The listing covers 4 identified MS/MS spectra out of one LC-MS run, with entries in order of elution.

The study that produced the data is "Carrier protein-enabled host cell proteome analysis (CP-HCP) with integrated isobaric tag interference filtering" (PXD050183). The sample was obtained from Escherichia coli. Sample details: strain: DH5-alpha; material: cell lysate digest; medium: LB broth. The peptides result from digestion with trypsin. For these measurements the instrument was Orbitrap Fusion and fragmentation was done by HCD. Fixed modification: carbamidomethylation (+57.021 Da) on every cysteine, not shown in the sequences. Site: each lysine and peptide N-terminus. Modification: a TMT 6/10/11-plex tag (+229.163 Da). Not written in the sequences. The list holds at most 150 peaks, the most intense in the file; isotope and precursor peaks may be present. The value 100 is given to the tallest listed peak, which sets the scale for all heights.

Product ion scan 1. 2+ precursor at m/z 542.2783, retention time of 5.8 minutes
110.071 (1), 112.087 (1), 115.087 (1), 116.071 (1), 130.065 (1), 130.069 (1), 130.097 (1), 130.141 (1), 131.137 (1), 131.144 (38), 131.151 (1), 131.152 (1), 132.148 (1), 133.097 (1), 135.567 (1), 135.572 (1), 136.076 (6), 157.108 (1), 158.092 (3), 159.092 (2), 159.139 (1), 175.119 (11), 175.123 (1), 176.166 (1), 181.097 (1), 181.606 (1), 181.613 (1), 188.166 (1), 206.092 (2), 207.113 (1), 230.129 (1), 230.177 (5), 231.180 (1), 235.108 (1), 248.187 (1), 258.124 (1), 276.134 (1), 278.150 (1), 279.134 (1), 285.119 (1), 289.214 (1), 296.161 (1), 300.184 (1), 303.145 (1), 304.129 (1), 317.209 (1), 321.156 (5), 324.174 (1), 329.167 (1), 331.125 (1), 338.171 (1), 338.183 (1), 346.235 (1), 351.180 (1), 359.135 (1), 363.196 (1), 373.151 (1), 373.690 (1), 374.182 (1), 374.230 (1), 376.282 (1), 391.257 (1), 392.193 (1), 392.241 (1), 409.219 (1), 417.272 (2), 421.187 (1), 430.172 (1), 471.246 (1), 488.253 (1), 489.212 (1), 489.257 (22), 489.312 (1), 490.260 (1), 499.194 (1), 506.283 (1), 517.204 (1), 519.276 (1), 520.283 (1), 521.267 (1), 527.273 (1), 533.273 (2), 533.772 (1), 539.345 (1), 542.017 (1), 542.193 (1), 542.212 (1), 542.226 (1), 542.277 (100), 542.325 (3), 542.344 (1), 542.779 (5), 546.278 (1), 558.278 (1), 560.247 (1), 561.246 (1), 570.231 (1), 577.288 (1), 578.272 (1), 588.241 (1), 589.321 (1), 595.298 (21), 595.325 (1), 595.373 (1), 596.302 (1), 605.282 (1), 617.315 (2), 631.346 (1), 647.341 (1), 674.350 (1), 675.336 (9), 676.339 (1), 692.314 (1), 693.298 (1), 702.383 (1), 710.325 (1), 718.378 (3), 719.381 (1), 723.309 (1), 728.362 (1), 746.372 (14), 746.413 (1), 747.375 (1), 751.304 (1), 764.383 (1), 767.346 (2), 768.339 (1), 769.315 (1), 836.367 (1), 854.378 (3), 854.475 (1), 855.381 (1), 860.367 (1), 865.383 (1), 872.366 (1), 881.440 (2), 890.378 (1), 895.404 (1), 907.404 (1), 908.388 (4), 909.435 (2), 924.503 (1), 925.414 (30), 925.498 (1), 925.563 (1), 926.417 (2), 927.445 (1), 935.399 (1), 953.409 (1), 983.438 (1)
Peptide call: SGDWAYR, near certain, 99%
Assignments: 175.119 y_1+, 338.183 y_2+, 409.219 y_3+, 595.298 y_4+, 710.325 y_5+, 767.346 y_6+, 317.209 b_1+, 374.230 b_2+, 489.257 b_3+, 675.336 b_4+, 746.372 b_5+, 909.435 b_6+, 157.108 y_1-H2O+, 158.092 y_1-NH3+, 321.156 y_2-NH3+, 392.193 y_3-NH3+, 577.288 y_4-H2O+, 578.272 y_4-NH3+, 692.314 y_5-H2O+, 693.298 y_5-NH3+, 471.246 b_3-H2O+, 728.362 b_5-H2O+, 289.214 a_1+, 346.235 a_2+, 647.341 a_4+, 718.378 a_5+, 881.440 a_6+, 533.273 prec-H2O++, 542.277 prec++, 207.113 internal-AY-CO, 230.129 internal-WA-CO, 235.108 internal-AY, 258.124 internal-WA, 359.135 internal-GDW, 373.151 internal-DWA, 421.187 internal-WAY, 430.172 internal-GDWA, 112.087 imm. R-NH3, 136.076 imm. Y, 159.092 imm. W, 130.141 tag reporter, 131.137 tag reporter, 131.144 tag reporter, 131.151 tag reporter, 132.148 tag reporter M+1, 490.260 b_3+ M+1, 533.772 prec-H2O++ M+1, 542.779 prec++ M+1, 596.302 y_4+ M+1, 676.339 b_4+ M+1, 719.381 a_5+ M+1, 747.375 b_5+ M+1

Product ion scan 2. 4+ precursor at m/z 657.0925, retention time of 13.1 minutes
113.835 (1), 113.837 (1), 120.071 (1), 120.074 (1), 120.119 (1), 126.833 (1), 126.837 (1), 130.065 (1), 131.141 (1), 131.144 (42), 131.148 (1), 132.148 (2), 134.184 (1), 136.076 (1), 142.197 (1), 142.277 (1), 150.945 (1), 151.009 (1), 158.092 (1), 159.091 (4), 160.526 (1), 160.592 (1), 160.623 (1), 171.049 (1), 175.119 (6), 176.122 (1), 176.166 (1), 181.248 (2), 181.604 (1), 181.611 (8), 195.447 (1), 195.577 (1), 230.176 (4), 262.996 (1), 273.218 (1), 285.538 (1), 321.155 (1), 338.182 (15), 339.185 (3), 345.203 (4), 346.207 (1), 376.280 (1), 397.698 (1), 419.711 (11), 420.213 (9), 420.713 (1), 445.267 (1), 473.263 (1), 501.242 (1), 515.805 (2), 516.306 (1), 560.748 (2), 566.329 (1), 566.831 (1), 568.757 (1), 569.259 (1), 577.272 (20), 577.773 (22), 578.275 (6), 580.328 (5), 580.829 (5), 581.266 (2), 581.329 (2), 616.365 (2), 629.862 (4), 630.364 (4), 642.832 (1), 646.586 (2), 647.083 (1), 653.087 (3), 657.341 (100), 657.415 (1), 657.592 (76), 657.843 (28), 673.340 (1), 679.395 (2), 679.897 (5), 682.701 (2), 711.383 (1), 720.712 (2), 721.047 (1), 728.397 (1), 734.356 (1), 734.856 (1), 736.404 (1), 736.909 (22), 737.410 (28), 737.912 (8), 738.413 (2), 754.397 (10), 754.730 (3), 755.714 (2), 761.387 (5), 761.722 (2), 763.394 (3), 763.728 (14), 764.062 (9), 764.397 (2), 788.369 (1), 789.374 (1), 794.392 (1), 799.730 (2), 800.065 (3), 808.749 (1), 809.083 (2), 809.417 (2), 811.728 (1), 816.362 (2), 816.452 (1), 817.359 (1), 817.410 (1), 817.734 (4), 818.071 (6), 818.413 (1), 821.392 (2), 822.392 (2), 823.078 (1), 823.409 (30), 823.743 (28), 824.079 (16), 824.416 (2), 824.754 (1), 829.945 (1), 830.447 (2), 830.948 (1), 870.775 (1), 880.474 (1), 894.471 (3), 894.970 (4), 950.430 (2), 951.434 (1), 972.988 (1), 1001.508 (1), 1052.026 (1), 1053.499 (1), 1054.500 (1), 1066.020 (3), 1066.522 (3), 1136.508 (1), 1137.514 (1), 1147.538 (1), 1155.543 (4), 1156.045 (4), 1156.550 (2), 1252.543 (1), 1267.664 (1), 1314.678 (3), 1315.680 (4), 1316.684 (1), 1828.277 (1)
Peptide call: DQAEKEVVDWETRNEYR, near certain, 99%
Assignments: 175.119 y_1+, 338.182 y_2+, 581.266 y_4+, 419.711 y_6++, 577.272 y_8++, 345.203 b_1+, 473.263 b_2+, 673.340 b_4+, 515.805 b_5++, 580.328 b_6++, 629.862 b_7++, 679.395 b_8++, 736.909 b_9++, 829.945 b_10++, 894.471 b_11++, 763.394 b_15+++, 817.734 b_16+++, 158.092 y_1-NH3+, 321.155 y_2-NH3+, 821.392 y_6-NH3+, 950.430 y_7-NH3+, 1136.508 y_8-NH3+, 568.757 y_8-NH3++, 728.397 b_9-NH3++, 445.267 a_2+, 501.242 internal-ETRN, 136.076 imm. Y, 159.091 imm. W, 131.141 tag reporter, 131.144 tag reporter, 131.148 tag reporter, 132.148 tag reporter M+1, 176.122 y_1+ M+1, 339.185 y_2+ M+1, 346.207 b_1+ M+1, 420.213 y_6++ M+1, 420.713 y_6++ M+2, 516.306 b_5++ M+1, 569.259 y_8-NH3++ M+1, 577.773 y_8++ M+1, 578.275 y_8++ M+2, 580.829 b_6++ M+1, 581.329 b_6++ M+2, 630.364 b_7++ M+1, 737.410 b_9++ M+1, 737.912 b_9++ M+2, 738.413 b_9++ M+3, 818.071 b_16+++ M+1, 818.413 b_16+++ M+2, 822.392 y_6-NH3+ M+1, 830.447 b_10++ M+1, 830.948 b_10++ M+2, 894.970 b_11++ M+1, 951.434 y_7-NH3+ M+1, 1137.514 y_8-NH3+ M+1

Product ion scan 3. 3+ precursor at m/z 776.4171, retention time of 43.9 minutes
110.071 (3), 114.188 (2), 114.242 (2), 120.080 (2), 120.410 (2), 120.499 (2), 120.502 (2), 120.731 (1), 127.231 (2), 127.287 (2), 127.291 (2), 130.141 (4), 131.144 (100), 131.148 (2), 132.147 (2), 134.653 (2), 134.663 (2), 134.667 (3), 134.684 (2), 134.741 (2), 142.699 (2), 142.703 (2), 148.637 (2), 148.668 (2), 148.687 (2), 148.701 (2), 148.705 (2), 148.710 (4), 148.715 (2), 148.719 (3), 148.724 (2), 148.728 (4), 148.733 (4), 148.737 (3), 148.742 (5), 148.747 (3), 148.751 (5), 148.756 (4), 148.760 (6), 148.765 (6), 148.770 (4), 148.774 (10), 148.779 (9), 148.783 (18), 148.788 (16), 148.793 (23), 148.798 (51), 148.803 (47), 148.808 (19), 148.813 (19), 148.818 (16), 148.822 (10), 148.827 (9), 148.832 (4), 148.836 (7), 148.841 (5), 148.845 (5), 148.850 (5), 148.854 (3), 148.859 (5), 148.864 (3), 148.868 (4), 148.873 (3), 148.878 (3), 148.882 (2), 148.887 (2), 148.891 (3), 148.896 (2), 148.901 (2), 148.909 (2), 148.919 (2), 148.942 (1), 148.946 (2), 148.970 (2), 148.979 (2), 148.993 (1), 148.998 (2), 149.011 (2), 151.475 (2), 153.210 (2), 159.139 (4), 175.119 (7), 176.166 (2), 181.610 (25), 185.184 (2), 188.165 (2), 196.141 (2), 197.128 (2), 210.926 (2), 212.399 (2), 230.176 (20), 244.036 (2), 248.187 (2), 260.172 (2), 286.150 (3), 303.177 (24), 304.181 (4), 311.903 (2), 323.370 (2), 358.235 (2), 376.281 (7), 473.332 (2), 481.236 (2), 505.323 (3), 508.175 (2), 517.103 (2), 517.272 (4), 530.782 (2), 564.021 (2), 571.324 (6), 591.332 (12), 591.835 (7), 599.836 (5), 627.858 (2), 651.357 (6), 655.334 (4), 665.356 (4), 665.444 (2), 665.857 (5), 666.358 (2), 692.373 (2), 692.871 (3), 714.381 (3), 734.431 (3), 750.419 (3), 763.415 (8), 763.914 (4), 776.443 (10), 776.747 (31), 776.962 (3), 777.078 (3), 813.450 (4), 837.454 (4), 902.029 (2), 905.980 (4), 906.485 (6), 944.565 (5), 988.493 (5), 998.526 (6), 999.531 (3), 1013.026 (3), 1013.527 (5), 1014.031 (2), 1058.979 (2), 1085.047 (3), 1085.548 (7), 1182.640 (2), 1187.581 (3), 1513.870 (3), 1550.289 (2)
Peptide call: FYDKEGMPVVADVDQR, very likely, 90%
Assignments: 175.119 y_1+, 303.177 y_2+, 517.272 y_4+, 998.526 y_9+, 655.334 b_3+, 571.324 b_5++, 599.836 b_6++, 665.356 b_7++, 763.415 b_9++, 905.980 b_12++, 1013.026 b_14++, 286.150 y_2-NH3+, 120.080 imm. F, 130.141 tag reporter, 131.144 tag reporter, 131.148 tag reporter, 132.147 tag reporter M+1, 304.181 y_2+ M+1, 665.857 b_7++ M+1, 666.358 b_7++ M+2, 763.914 b_9++ M+1, 906.485 b_12++ M+1, 999.531 y_9+ M+1, 1013.527 b_14++ M+1, 1014.031 b_14++ M+2

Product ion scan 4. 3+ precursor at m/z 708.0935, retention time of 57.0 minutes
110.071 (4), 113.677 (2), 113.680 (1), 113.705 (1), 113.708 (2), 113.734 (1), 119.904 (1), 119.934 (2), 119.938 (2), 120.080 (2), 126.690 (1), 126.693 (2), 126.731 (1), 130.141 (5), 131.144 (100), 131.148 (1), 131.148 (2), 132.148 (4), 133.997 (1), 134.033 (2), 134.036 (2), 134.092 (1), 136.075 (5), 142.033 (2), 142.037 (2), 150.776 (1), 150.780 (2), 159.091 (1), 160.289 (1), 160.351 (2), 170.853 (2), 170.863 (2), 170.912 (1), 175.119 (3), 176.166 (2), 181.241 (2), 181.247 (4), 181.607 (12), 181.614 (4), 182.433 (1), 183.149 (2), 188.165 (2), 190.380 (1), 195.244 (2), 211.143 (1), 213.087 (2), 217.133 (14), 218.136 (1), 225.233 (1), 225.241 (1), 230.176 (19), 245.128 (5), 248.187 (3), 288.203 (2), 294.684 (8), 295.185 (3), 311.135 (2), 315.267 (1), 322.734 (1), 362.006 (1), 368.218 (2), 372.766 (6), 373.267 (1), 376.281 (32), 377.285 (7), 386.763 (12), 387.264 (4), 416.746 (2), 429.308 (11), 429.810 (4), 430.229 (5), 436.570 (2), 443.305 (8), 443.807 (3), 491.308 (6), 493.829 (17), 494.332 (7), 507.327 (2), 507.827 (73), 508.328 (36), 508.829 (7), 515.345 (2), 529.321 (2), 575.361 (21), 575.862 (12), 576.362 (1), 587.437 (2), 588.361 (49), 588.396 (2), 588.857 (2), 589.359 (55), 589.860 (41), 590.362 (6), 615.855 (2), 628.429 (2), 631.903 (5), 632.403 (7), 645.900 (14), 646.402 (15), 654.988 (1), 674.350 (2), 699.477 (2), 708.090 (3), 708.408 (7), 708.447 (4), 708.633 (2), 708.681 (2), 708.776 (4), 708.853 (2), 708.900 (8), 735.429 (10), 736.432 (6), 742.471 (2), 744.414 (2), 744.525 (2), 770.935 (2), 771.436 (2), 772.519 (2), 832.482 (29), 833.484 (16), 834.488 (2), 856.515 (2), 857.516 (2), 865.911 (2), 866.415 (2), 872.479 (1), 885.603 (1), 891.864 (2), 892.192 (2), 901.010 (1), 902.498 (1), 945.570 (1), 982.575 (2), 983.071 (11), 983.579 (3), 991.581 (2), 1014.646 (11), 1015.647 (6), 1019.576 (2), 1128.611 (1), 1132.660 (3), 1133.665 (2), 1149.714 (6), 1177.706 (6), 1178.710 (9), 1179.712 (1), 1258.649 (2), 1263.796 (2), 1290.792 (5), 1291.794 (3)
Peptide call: KGQIEYIPFPDK, near certain, 99%
Assignments: 376.281 y_1+, 491.308 y_2+, 588.361 y_3+, 294.684 y_3++, 735.429 y_4+, 368.218 y_4++, 832.482 y_5+, 416.746 y_5++, 945.570 y_6+, 587.437 b_1+, 322.734 b_2++, 772.519 b_3+, 386.763 b_3++, 885.603 b_4+, 443.305 b_4++, 1014.646 b_5+, 507.827 b_5++, 1177.706 b_6+, 589.359 b_6++, 1290.792 b_7+, 645.900 b_7++, 744.525 a_3+, 1149.714 a_6+, 120.080 imm. F, 136.075 imm. Y, 130.141 tag reporter, 131.144 tag reporter, 131.148 tag reporter, 131.148 tag reporter, 132.148 tag reporter M+1, 295.185 y_3++ M+1, 377.285 y_1+ M+1, 387.264 b_3++ M+1, 443.807 b_4++ M+1, 508.328 b_5++ M+1, 508.829 b_5++ M+2, 589.860 b_6++ M+1, 590.362 b_6++ M+2, 646.402 b_7++ M+1, 736.432 y_4+ M+1, 833.484 y_5+ M+1, 834.488 y_5+ M+2, 1015.647 b_5+ M+1, 1178.710 b_6+ M+1, 1179.712 b_6+ M+2, 1291.794 b_7+ M+1